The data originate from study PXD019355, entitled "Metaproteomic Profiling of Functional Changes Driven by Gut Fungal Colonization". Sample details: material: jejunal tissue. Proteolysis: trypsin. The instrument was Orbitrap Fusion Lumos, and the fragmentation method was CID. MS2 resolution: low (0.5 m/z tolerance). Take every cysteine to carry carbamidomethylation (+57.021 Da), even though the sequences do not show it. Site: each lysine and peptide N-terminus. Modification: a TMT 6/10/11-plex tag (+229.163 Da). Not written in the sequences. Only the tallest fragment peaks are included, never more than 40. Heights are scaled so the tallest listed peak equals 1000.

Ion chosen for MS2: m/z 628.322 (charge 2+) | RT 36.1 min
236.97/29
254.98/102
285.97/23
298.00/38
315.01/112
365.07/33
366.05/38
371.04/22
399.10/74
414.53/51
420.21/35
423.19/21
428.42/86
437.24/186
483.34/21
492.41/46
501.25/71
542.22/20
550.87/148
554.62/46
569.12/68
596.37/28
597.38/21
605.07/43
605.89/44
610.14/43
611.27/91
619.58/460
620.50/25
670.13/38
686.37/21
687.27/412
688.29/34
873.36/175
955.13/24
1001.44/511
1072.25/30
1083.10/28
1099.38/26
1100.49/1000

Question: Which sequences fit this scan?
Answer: ASNGQWQVH (prob. 0.99)

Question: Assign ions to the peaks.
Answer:
  236.97 y2-H2O
  254.98 y2
  365.07 y3-H2O
  366.05 y3-NH3
  542.22 b4-NH3
  569.12 y4
  619.58 parent-H2O 2+
  687.27 b5
  688.29 b5 isotope
  873.36 b6
  1001.44 b7
  1100.49 b8